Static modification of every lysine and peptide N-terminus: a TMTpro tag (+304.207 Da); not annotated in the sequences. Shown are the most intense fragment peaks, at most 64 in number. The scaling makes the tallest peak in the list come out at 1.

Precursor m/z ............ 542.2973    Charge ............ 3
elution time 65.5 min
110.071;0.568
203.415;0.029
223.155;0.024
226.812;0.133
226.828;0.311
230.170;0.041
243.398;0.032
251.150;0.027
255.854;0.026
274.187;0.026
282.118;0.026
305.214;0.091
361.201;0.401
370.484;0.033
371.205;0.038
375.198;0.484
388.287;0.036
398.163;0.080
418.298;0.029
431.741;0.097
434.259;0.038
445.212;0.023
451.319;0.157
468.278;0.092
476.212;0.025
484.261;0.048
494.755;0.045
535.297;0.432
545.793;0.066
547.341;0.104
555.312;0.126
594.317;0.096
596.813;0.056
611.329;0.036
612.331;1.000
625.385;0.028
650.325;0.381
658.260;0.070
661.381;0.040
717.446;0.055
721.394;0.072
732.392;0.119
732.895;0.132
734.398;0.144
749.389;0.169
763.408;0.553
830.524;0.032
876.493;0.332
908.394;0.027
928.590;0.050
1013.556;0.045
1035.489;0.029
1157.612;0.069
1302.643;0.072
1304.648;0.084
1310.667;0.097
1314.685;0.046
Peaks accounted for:
ion	m/z
y2 +VR	274.19
y4 +FN	535.30
y5 +D	650.33
y6 +I	763.41
y7 +L	876.49
y8 +H	1013.56
y10 +SG	1157.61
b1 +Y	468.28
b2 +S	555.31
b3 +G	612.33
b4 +H	749.39
b4^2+	375.20
b5^2+ +L	431.74
b7^2+ +ID	545.79
y3-17	371.21
b3-18	594.32
a4	721.39
int HL-28	223.16
int HL	251.15
int SGH	282.12
int DFNV	476.21
H immonium	110.07
intact tag	305.21
Leading candidate: YSGHLIDFNVR (confidence 99%)
PTMs: only the fixed ones | Calculated mass: 1623.8694 Da | Precursor mass error: +0.4 ppm | Intensity explained: 64% | Bonds covered: 8 of 10 | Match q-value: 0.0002

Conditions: Protease: trypsin. Acquisition instrument: Orbitrap Fusion Lumos.